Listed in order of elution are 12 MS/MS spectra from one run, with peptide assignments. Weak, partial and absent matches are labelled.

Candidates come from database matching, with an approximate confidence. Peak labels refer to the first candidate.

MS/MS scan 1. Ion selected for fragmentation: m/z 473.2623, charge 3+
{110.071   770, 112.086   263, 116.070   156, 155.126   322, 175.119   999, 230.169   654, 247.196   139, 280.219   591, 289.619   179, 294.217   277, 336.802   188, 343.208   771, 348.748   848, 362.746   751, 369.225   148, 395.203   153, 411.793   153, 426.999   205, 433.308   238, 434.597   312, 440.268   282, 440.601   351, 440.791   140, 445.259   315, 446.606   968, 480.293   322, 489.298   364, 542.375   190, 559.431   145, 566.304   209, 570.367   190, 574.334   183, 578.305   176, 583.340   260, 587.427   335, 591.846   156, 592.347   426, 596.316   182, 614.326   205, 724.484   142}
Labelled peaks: 175.12 [y1+ +R] | 343.21 [y3+ +PA] | 587.43 [b1+ +(+229.16)-K(+229.16)] | 294.22 [b1++] | 724.48 [b2+ +H] | 362.75 [b2++] | 596.32 [y6-H3PO4+] | 489.30 [b5-H3PO4++] | 578.31 [b6-NH3++] | 559.43 [a1+] | 440.60 [parent-H3PO4+++] | 110.07 [immonium H] | 112.09 [immonium R-NH3] | 230.17 [whole tag]
Call: (+229.16)-K(+229.16)HPSS(+79.97)PAR
Estimated confidence: fairly confident, 95%
Close rivals: none in contention
Mods: a TMT 6/10/11-plex tag on the N-terminus, a TMT 6/10/11-plex tag on K1 and phosphorylation on S5; Explained intensity: 45%; Backbone bonds with an ion: 4 of 7; Source protein: Targeting protein for Xklp2 (TPX2, Q9ULW0); Taxon: Homo sapiens; Precursor neutral mass: 1416.765 Da; Order taken from the database: P3-S5, P6-A7

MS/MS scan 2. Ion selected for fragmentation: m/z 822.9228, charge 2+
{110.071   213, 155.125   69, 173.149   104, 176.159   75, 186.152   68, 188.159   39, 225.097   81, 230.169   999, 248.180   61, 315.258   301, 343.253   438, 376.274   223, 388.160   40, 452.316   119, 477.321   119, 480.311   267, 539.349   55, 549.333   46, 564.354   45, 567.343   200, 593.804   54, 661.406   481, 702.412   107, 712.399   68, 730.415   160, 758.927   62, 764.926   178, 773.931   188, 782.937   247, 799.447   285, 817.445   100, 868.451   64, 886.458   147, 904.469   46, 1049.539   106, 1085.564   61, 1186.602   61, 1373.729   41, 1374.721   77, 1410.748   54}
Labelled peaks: 376.27 [y1+ +K(+229.16)] | 477.32 [y2+ +T] | 564.35 [y3+ +S] | 661.41 [y4+ +P] | 343.25 [b1+ +(+229.16)-L] | 480.31 [b2+ +H] | 567.34 [b3+ +S] | 817.45 [b5+ +YS] | 549.33 [b3-H2O+] | 712.40 [b4-H2O+] | 886.46 [b6-H3PO4+] | 315.26 [a1+] | 452.32 [a2+] | 539.35 [a3+] | 773.93 [parent-H3PO4++] | 225.10 [internal HS] | 388.16 [internal HSY] | 110.07 [immonium H] | 230.17 [whole tag]
Call: (+229.16)-LHSYSS(+79.97)PSTK(+229.16)
Estimated confidence: fairly confident, 90%
Close rivals: (+229.16)-LHSYS(+79.97)SPSTK(+229.16) [doubtful, 5%]
Mods: a TMT 6/10/11-plex tag on the N-terminus, phosphorylation on S6 and a TMT 6/10/11-plex tag on K10; Explained intensity: 67%; Backbone bonds with an ion: 8 of 9; Source protein: RNA-binding protein 15 (RBM15, Q96T37); Taxon: Homo sapiens; Precursor neutral mass: 1643.831 Da; Order taken from the database: Y4-S5

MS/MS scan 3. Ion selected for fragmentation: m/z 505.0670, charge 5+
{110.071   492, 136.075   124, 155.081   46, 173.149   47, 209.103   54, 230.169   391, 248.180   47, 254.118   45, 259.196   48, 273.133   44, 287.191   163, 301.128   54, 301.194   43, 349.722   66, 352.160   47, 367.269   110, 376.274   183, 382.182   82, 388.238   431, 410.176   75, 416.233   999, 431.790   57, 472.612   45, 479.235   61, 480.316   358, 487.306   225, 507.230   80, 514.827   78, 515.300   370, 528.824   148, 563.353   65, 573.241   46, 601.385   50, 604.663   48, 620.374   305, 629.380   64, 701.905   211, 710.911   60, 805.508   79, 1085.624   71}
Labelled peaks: 376.27 [y1+ +K(+229.16)] | 367.27 [y2++ +K(+229.16)] | 431.79 [y3++ +E] | 480.32 [y4++ +P] | 287.19 [b1+ +(+229.16)-G] | 416.23 [b2+ +E] | 515.30 [b3+ +V] | 514.83 [y5-H3PO4++] | 563.35 [y6-H3PO4++] | 620.37 [y8-H3PO4++] | 701.91 [y9-H3PO4++] | 259.20 [a1+] | 388.24 [a2+] | 487.31 [a3+] | 155.08 [internal PG] | 209.10 [internal AH] | 273.13 [internal HY-CO] | 301.13 [internal HY] | 507.23 [internal PGGSAH] | 110.07 [immonium H] | 136.08 [immonium Y] | 230.17 [whole tag]
Call: (+229.16)-GEVPGGSAHYGGPS(+79.97)PEK(+229.16)K(+229.16)
Estimated confidence: confident, 98%
Close rivals: none in contention
Mods: a TMT 6/10/11-plex tag on the N-terminus, phosphorylation on S14, a TMT 6/10/11-plex tag on K17 and a TMT 6/10/11-plex tag on K18; Explained intensity: 81%; Backbone bonds with an ion: 7 of 17; Source protein: ATP-dependent DNA helicase Q5 (RECQL5, O94762); Taxon: Homo sapiens; Precursor neutral mass: 2520.299 Da; Order taken from the database: P4-S14

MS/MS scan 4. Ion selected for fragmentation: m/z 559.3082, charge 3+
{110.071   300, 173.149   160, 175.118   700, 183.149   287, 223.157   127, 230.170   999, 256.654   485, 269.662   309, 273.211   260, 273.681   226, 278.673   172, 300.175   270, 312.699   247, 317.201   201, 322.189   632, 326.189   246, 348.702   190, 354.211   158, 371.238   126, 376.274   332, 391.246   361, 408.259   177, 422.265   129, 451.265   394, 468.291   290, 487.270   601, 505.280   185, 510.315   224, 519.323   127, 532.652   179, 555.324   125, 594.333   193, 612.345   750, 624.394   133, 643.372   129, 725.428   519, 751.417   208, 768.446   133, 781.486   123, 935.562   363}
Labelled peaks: 175.12 [y1+ +R] | 371.24 [y3+ +PV] | 468.29 [y4+ +P] | 555.32 [y5+ +S] | 612.35 [y6+ +G] | 725.43 [y7+ +I] | 935.56 [y9+ +PI] | 354.21 [y3-NH3+] | 451.27 [y4-NH3+] | 594.33 [y6-H2O+] | 278.67 [b3-H2O++] | 643.37 [b4-H3PO4+] | 322.19 [b4-H3PO4++] | 230.17 [whole tag]
Call: (+229.16)-RSTS(+79.97)PIIGSPPVR
Estimated confidence: tentative, 50%
Close rivals: (+229.16)-RST(+79.97)SPIIGSPPVR [doubtful, 35%]; (+229.16)-RS(+79.97)TSPIIGSPPVR [doubtful, 15%]
Source protein: Protein PAT1 homolog 1 (PATL1, Q86TB9); Taxon: Homo sapiens; Precursor neutral mass: 1674.903 Da

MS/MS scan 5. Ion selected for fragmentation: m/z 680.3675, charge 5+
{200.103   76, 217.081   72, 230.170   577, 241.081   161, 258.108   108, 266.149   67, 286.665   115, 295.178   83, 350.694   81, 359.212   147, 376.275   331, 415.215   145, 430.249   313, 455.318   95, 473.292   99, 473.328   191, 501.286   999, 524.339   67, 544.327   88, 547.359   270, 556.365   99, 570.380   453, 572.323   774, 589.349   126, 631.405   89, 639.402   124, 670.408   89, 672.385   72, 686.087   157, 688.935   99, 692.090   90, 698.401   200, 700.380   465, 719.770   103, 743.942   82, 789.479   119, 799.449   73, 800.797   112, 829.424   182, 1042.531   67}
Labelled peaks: 376.28 [y1+ +K(+229.16)] | 473.33 [y2+ +P] | 570.38 [y3+ +P] | 359.21 [b1+ +(+229.16)-E] | 430.25 [b2+ +A] | 501.29 [b3+ +A] | 572.32 [b4+ +A] | 700.38 [b5+ +Q] | 829.42 [b6+ +E] | 455.32 [y2-H2O+] | 639.40 [y4-H3PO4+] | 547.36 [y6-H3PO4++] | 631.41 [y8-H3PO4++] | 473.29 [a3+] | 544.33 [a4+] | 672.39 [a5+] | 200.10 [internal AQ] | 217.08 [internal DT] | 258.11 [internal QE] | 266.15 [internal PPA] | 698.40 [internal PGK(+229.16)GE] | 230.17 [whole tag]
Call: (+229.16)-EAAAQEAGADTPGK(+229.16)GEPPAPK(+229.16)S(+79.97)PPK(+229.16)
Estimated confidence: fairly confident, 90%
Close rivals: (+229.16)-EAAAQEAGADT(+79.97)PGK(+229.16)GEPPAPK(+229.16)SPPK(+229.16) [doubtful, 5%]
Mods: a TMT 6/10/11-plex tag on the N-terminus, a TMT 6/10/11-plex tag on K14, a TMT 6/10/11-plex tag on K21, phosphorylation on S22 and a TMT 6/10/11-plex tag on K25; Explained intensity: 76%; Backbone bonds with an ion: 9 of 24; Source protein: Formin-like protein 1 (FMNL1, O95466); Taxon: Homo sapiens; Precursor neutral mass: 3396.801 Da; Order taken from the database: A7-S22

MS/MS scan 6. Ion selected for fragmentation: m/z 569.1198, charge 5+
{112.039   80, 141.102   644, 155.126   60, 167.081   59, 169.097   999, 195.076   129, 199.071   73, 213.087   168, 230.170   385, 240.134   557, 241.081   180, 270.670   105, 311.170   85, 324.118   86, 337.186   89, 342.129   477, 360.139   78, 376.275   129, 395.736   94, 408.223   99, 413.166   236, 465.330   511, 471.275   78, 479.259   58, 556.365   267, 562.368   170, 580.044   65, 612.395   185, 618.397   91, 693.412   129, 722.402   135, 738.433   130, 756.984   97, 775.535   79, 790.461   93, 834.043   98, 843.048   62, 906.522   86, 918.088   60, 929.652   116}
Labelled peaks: 376.28 [y1+ +K(+229.16)] | 929.65 [y4+ +PVK(+229.16)] | 465.33 [y4++] | 360.14 [b3+ +(+42.01)-SET] | 790.46 [y7-NH3++] | 834.04 [y9-H3PO4++] | 918.09 [y11-H3PO4++] | 241.08 [b2-H2O+] | 342.13 [b3-H2O+] | 413.17 [b4-H2O+] | 240.13 [internal APA] | 311.17 [internal APAA] | 337.19 [internal PAAP] | 408.22 [internal PAAPA] | 479.26 [internal PAAPAA] | 230.17 [whole tag]
Call: (+42.01)-SETAPAAPAAPAPAEK(+229.16)T(+79.97)PVK(+229.16)K(+229.16)
Estimated confidence: fairly confident, 85%
Close rivals: none in contention
Mods: acetylation on the N-terminus, a TMT 6/10/11-plex tag on K16, phosphorylation on T17, a TMT 6/10/11-plex tag on K20 and a TMT 6/10/11-plex tag on K21; Explained intensity: 44%; Backbone bonds with an ion: 3 of 20; Source protein: Histone H1.4 (H1-4, P10412); Taxon: Homo sapiens; Precursor neutral mass: 2840.563 Da; Order taken from the database: S1-T3, A4-T17, P18-K20

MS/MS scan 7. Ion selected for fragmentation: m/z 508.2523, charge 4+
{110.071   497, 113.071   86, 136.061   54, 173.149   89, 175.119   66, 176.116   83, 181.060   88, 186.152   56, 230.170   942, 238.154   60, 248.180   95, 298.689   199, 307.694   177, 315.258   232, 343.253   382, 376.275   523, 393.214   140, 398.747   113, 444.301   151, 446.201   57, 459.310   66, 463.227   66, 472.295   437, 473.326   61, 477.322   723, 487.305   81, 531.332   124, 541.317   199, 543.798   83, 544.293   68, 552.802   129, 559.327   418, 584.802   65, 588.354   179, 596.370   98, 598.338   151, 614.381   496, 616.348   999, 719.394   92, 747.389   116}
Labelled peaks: 376.28 [y1+ +K(+229.16)] | 477.32 [y2+ +T] | 614.38 [y3+ +H] | 307.69 [y3++] | 343.25 [b1+ +(+229.16)-L] | 472.30 [b2+ +E] | 559.33 [b3+ +S] | 616.35 [b4+ +G] | 747.39 [b5+ +M] | 459.31 [y2-H2O+] | 596.37 [y3-H2O+] | 298.69 [y3-H2O++] | 398.75 [y5-H3PO4++] | 541.32 [b3-H2O+] | 598.34 [b4-H2O+] | 315.26 [a1+] | 444.30 [a2+] | 531.33 [a3+] | 588.35 [a4+] | 719.39 [a5+] | 110.07 [immonium H] | 230.17 [whole tag]
Call: (+229.16)-LESGMQNM(+15.99)S(+79.97)IHTK(+229.16)
Estimated confidence: fairly confident, 95%
Close rivals: none in contention
Mods: a TMT 6/10/11-plex tag on the N-terminus, oxidation on M8, phosphorylation on S9 and a TMT 6/10/11-plex tag on K13; Explained intensity: 84%; Backbone bonds with an ion: 8 of 12; Source protein: Keratin, type II cytoskeletal 8 (KRT8, P05787); Taxon: Homo sapiens; Precursor neutral mass: 2028.980 Da; Order taken from the database: Q6-I10

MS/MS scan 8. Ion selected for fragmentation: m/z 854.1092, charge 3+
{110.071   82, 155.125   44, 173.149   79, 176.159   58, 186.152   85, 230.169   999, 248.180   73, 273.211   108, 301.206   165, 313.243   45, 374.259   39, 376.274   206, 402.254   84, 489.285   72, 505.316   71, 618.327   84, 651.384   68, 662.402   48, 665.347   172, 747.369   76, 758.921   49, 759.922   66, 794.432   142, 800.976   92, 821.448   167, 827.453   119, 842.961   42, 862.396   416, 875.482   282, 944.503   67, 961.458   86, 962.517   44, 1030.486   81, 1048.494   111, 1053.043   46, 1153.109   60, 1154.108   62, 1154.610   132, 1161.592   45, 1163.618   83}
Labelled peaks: 376.27 [y1+ +K(+229.16)] | 505.32 [y2+ +E] | 665.35 [y3+ +C(+57.02)] | 875.48 [y5+ +PI] | 301.21 [b1+ +(+229.16)-A] | 402.25 [b2+ +T] | 489.29 [b3+ +S] | 618.33 [b4+ +E] | 747.37 [b5+ +E] | 862.40 [b6+ +D] | 961.46 [b7+ +V] | 1048.49 [b8+ +S] | 759.92 [b10++ +IK(+229.16)] | 944.50 [y6-H3PO4+] | 651.38 [y7-H3PO4++] | 800.98 [y10-H3PO4++] | 1030.49 [b8-H2O+] | 794.43 [b11-H3PO4++] | 842.96 [b12-H3PO4++] | 273.21 [a1+] | 374.26 [a2+] | 821.45 [parent-H3PO4+++] | 230.17 [whole tag]
Call: (+229.16)-ATSEEDVSIK(+229.16)S(+79.97)PIC(+57.02)EK(+229.16)
Estimated confidence: confident, 99%
Close rivals: none in contention
Mods: a TMT 6/10/11-plex tag on the N-terminus, a TMT 6/10/11-plex tag on K10, phosphorylation on S11, carbamidomethylation on C14 and a TMT 6/10/11-plex tag on K16; Explained intensity: 76%; Backbone bonds with an ion: 13 of 15; Source protein: Telomere-associated protein RIF1 (RIF1, Q5UIP0); Taxon: Homo sapiens; Precursor neutral mass: 2559.306 Da; Order taken from the database: I9-K10, P12-I13

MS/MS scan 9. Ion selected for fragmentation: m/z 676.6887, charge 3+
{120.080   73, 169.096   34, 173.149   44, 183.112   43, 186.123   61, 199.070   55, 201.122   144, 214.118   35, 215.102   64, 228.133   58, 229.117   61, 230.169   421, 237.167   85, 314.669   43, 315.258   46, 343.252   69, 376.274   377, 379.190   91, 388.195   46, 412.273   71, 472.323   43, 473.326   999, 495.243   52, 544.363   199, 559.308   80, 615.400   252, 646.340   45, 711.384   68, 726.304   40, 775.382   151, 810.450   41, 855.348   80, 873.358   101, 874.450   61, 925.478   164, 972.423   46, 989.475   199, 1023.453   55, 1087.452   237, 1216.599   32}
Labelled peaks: 376.27 [y1+ +K(+229.16)] | 473.33 [y2+ +P] | 237.17 [y2++] | 544.36 [y3+ +A] | 615.40 [y4+ +A] | 343.25 [b1+ +(+229.16)-I] | 873.36 [b5+] | 972.42 [b6+ +V] | 1087.45 [b7+ +D] | 412.27 [b2-H3PO4+] | 559.31 [b3-H3PO4+] | 646.34 [b4-H3PO4+] | 726.30 [b4-H2O+] | 775.38 [b5-H3PO4+] | 855.35 [b5-H2O+] | 874.45 [b6-H3PO4+] | 989.48 [b7-H3PO4+] | 1023.45 [b7-CH4SO+] | 1216.60 [b9-H3PO4+] | 315.26 [a1+] | 169.10 [internal AP] | 186.12 [internal NV-CO] | 201.12 [internal EV-CO] | 214.12 [internal NV] | 215.10 [internal VD] | 228.13 [internal LN] | 229.12 [internal EV] | 230.17 [whole tag]
Call: (+229.16)-IS(+79.97)M(+15.99)SEVDLNVAAPK(+229.16)
Estimated confidence: confident, 98%
Close rivals: none in contention
Mods: a TMT 6/10/11-plex tag on the N-terminus, phosphorylation on S2, oxidation on M3 and a TMT 6/10/11-plex tag on K14; Explained intensity: 84%; Backbone bonds with an ion: 8 of 13; Source protein: Neuroblast differentiation-associated protein AHNAK (AHNAK, Q09666); Taxon: Homo sapiens; Precursor neutral mass: 2027.044 Da; Order taken from the database: S2-E5, L8-V10

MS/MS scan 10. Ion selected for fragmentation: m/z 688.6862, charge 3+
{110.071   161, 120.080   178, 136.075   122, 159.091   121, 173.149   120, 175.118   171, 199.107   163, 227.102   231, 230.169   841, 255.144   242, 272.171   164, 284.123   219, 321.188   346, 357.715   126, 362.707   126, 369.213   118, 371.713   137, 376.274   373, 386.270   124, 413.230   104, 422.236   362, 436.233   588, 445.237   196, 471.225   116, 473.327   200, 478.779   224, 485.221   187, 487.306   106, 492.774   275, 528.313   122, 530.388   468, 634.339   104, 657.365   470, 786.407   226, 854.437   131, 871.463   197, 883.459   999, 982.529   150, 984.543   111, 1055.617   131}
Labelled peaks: 175.12 [y1+ +R] | 272.17 [y2+ +P] | 657.37 [y6+] | 786.41 [y7+ +E] | 883.46 [y8+ +P] | 982.53 [y9+ +V] | 386.27 [b1+ +(+229.16)-R] | 485.22 [b5++] | 255.14 [y2-NH3+] | 321.19 [b3-H3PO4++] | 371.71 [b4-H3PO4++] | 871.46 [b5-H3PO4+] | 436.23 [b5-H3PO4++] | 984.54 [b6-H3PO4+] | 492.77 [b6-H3PO4++] | 199.11 [internal PE-CO] | 227.10 [internal PE] | 284.12 [internal PEG] | 159.09 [immonium W] | 230.17 [whole tag]
Call: (+229.16)-RWS(+79.97)TELVPEGLQSPR
Estimated confidence: fairly confident, 90%
Close rivals: (+229.16)-RWST(+79.97)ELVPEGLQSPR [doubtful, 10%]
Mods: a TMT 6/10/11-plex tag on the N-terminus and phosphorylation on S3; Explained intensity: 62%; Backbone bonds with an ion: 8 of 14; Source protein: Unconventional myosin-IXa (MYO9A, B2RTY4); Taxon: Homo sapiens; Precursor neutral mass: 2063.037 Da; Order taken from the database: W2-E5, G10-S13

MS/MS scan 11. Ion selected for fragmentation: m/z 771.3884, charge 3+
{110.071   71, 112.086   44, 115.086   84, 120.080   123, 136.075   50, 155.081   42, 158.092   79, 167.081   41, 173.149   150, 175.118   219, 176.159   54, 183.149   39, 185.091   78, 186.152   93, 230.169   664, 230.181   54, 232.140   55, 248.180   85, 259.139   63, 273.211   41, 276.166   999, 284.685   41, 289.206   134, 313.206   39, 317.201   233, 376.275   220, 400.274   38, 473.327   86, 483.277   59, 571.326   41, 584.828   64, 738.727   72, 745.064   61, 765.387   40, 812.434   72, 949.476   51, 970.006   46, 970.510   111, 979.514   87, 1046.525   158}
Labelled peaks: 175.12 [y1+ +R] | 276.17 [y2+ +T] | 765.39 [y7+] | 949.48 [y9+ +PS] | 1046.53 [y10+ +P] | 317.20 [b1+ +(+229.16)-S] | 158.09 [y1-NH3+] | 259.14 [y2-NH3+] | 483.28 [b3-H3PO4+] | 812.43 [b6-H3PO4+] | 584.83 [b9-H3PO4++] | 970.01 [b17-H3PO4++] | 289.21 [a1+] | 738.73 [parent-H3PO4+++] | 167.08 [internal PS-H2O] | 185.09 [internal PS] | 112.09 [immonium R-NH3] | 120.08 [immonium F] | 230.17 [whole tag]
Call: (+229.16)-SPS(+79.97)LESLSRPPSLGFGDTR
Estimated confidence: leaning, 65%
Close rivals: (+229.16)-SPSLES(+79.97)LSRPPSLGFGDTR [doubtful, 15%]
Precursor neutral mass: 2311.143 Da

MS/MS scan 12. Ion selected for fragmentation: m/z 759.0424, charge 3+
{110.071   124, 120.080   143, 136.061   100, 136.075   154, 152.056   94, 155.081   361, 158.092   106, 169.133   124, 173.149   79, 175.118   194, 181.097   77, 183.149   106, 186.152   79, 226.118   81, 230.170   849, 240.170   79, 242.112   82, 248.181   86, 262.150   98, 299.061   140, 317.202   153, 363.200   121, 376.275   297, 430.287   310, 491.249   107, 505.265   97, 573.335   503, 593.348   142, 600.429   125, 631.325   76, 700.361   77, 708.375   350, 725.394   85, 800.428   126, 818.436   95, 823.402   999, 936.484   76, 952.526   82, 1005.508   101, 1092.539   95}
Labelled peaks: 175.12 [y1+ +R] | 262.15 [y2+ +S] | 363.20 [y3+ +T] | 573.34 [y5+ +PL] | 818.44 [y8+ +GST] | 317.20 [b1+ +(+229.16)-S] | 430.29 [b2+ +I] | 593.35 [b3+ +Y] | 708.38 [b4+ +D] | 823.40 [b5+ +D] | 936.48 [b6+ +I] | 158.09 [y1-NH3+] | 800.43 [y8-H2O+] | 1005.51 [b7-H2O+] | 1092.54 [b8-H3PO4+] | 155.08 [internal PG] | 136.08 [immonium Y] | 230.17 [whole tag]
Call: (+229.16)-SIYDDISS(+79.97)PGLGSTPLTSR
Estimated confidence: tentative, 50%
Close rivals: (+229.16)-SIYDDIS(+79.97)SPGLGSTPLTSR [doubtful, 25%]; (+229.16)-SIYDDISSPGLGST(+79.97)PLTSR [doubtful, 20%]; (+229.16)-SIYDDISSPGLGS(+79.97)TPLTSR [doubtful, 5%]
Source protein: Nucleoporin NUP35 (NUP35, Q8NFH5); Taxon: Homo sapiens; Precursor neutral mass: 2274.105 Da

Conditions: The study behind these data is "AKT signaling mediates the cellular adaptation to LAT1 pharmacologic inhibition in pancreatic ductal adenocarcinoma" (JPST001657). This one is from Homo sapiens. Cleaved with trypsin. Instrument | Q Exactive.